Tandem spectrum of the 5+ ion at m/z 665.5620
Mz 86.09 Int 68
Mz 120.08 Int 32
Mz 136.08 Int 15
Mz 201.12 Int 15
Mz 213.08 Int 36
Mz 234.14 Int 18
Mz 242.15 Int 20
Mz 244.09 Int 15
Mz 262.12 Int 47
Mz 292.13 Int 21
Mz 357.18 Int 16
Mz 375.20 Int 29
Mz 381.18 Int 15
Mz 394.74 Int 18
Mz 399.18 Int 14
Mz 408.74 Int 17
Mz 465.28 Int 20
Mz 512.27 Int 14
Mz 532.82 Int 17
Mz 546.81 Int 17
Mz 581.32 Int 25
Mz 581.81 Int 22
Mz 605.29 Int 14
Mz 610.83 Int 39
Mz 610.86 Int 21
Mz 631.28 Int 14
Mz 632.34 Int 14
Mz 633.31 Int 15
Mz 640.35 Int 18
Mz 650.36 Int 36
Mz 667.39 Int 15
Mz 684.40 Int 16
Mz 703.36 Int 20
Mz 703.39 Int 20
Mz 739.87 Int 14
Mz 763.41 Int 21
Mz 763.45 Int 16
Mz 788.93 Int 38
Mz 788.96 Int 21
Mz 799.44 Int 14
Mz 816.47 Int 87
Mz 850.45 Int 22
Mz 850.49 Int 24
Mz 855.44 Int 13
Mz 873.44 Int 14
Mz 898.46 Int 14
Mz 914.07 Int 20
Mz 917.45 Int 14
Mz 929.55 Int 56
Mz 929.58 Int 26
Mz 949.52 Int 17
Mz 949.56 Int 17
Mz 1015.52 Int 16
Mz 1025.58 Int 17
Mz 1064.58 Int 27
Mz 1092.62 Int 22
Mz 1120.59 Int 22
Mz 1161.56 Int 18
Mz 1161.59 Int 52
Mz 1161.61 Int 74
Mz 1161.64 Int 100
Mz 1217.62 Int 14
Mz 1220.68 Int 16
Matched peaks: 650.36 (y5) | 850.45 (y7) | 949.52 (y8) | 1064.58 (y9) | 1161.61 (y10) | 703.39 (b6) | 816.47 (b7) | 408.74 (b7²⁺) | 929.55 (b8) | 465.28 (b8²⁺) | 1092.62 (b9) | 546.81 (b9²⁺) | 1220.68 (b10) | 610.83 (b10²⁺) | 667.39 (b11²⁺) | 788.93 (b13²⁺) | 1025.58 (b17²⁺) | 632.34 (y5-H2O) | 799.44 (b7-NH3) | 201.12 (int SL) | 242.15 (int QI) | 244.09 (int QD) | 262.12 (int FN) | 292.13 (int YQ) | 375.20 (int FNL) | 512.27 (int PDVSL) | 86.09 (imm(L/I)) | 120.08 (imm(F)) | 136.08 (imm(Y))
Possible sequences:
1. LPINHQIIYQLQDVFNLLPDVSLQEFVK: probable, 90%
Mods: none
Molecular formula: C156H243N37O43
Calculated monoisotopic mass: 3322.7965 Da
Bonds covered: 13 of 27
Protein: 26S proteasome non-ATPase regulatory subunit 7 (PSMD7, P51665)
Residues: 220-247
Organism: Homo sapiens
Measured neutral mass: 3322.774 Da
Residues whose order the peaks leave open: L1-Q6, Q12-D13, V14-L17, S22-L23, Q24-K28

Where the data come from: The analysed material came from Homo sapiens. Protease for the digest: trypsin. Instrument used: TripleTOF 5600.